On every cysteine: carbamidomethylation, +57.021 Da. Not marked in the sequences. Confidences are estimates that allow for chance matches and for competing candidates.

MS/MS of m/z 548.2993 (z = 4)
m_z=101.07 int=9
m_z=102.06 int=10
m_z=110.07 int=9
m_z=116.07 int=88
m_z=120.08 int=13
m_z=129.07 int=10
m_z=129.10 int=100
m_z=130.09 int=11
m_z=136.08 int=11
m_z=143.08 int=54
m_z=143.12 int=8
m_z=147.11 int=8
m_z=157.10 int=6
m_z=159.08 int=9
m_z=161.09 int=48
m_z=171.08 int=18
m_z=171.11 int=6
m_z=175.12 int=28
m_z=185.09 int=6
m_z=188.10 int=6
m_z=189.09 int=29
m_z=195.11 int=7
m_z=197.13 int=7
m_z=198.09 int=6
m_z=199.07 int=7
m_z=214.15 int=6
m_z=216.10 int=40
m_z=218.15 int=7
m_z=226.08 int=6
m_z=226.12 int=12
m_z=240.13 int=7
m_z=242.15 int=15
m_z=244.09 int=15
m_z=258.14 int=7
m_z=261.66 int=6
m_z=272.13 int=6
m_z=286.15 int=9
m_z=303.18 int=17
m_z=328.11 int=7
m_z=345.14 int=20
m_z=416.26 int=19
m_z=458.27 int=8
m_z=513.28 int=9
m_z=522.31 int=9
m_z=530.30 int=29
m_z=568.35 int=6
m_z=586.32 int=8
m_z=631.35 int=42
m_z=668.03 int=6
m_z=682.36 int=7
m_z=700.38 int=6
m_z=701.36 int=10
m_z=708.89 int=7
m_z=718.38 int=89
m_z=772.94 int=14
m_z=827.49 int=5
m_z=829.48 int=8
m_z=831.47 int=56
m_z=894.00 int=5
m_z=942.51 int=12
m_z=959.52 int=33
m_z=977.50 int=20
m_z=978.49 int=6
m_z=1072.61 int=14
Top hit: STTNELKSEKLQISTNLQR (almost certain, 99%)
PTMs: none | Theoretical neutral mass: 2189.1652 Da | Order not shown by the fragments: S1-T2, T3-N4, S8-K10
Peak labels:
mz,ion
718.38,y6
831.47,y7
161.09,a2
631.35,y5
216.10,internal TN
959.52,y8
530.30,y4
189.09,b2
175.12,y1
345.14,internal TNE
416.26,y3
171.08,b2-H2O
303.18,y2
244.09,internal NE
242.15,internal LQ
772.94,y13++
1072.61,y9
942.51,y8-NH3
102.06,imm. E
701.36,y6-NH3
101.07,imm. Q
513.28,y4-NH3
286.15,y2-NH3
829.48,y14++
240.13,internal EK-H2O
258.14,internal EK
708.89,y12++
272.13,b3-H2O
226.08,internal NE-H2O
198.09,internal TN-H2O
668.03,y17+++
700.38,y6-H2O
188.10,internal TN-CO
214.15,internal LQ-CO
894.00,y15++

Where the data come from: The origin of the sample is Homo sapiens. Conditions of this sample: material: peripheral blood mononuclear cells; treatment: inflammatory stimulation; extract: nuclear proteins; method: Q Exactive LC-MS/MS. The protein sample was treated with trypsin for digestion. The fragmentation method was HCD.